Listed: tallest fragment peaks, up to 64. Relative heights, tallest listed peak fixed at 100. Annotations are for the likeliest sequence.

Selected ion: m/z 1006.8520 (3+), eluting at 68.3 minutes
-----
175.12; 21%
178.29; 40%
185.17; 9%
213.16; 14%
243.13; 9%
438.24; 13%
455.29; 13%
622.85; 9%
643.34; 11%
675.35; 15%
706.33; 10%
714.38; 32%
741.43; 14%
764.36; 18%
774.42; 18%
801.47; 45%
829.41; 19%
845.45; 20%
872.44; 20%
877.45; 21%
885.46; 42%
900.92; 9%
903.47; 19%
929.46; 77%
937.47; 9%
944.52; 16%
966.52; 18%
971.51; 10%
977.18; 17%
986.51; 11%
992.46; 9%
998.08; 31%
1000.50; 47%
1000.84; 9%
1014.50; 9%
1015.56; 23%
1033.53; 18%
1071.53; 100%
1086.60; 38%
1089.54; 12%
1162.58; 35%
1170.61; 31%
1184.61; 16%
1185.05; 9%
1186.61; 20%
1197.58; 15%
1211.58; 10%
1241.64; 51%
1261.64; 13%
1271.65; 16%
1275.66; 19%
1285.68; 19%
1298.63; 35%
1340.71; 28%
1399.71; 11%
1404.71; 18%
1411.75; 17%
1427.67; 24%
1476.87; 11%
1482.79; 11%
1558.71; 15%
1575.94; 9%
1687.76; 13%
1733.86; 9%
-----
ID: none found
Measured neutral mass: 3017.534 Da

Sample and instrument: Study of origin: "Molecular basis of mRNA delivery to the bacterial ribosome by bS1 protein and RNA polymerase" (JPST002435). Material from Escherichia coli was analysed. Recorded for this sample: fraction: peptide SEC fraction 7. The protein sample was treated with trypsin for digestion. The instrument was Orbitrap Fusion Lumos, and the fragmentation method was HCD.